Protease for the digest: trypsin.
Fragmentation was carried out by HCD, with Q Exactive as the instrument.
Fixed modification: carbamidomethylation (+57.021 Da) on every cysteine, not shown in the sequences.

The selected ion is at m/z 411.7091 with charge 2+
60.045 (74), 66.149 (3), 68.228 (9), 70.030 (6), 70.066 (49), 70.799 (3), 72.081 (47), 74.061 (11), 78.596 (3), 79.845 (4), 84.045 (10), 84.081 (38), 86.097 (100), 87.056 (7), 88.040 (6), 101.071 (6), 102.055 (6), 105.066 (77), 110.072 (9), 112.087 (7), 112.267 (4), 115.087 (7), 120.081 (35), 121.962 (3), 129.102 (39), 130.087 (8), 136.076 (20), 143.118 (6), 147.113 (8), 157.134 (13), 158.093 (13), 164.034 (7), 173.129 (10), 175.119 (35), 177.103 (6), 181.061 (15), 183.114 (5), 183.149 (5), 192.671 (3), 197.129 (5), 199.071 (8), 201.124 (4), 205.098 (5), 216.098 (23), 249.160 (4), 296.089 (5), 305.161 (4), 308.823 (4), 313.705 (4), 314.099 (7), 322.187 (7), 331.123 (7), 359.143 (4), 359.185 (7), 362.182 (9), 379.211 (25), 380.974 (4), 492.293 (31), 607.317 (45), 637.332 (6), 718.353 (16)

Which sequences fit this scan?
1) SQDLGFR (confident, 99%)

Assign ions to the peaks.
60.045 is a1, 84.045 is imm Q-NH3, 86.097 is imm L/I, 88.040 is imm D, 101.071 is imm Q, 112.087 is imm R-NH3, 120.081 is imm F, 158.093 is y1-NH3, 175.119 is y1, 177.103 is internal-GF-CO, 199.071 is b2-NH3, 205.098 is internal-GF, 216.098 is b2, 305.161 is y2-NH3, 314.099 is b3-NH3, 322.187 is y2, 331.123 is b3, 359.185 is y6-H2O²⁺, 362.182 is y3-NH3, 379.211 is y3, 492.293 is y4, 607.317 is y5, 718.353 is y6-NH3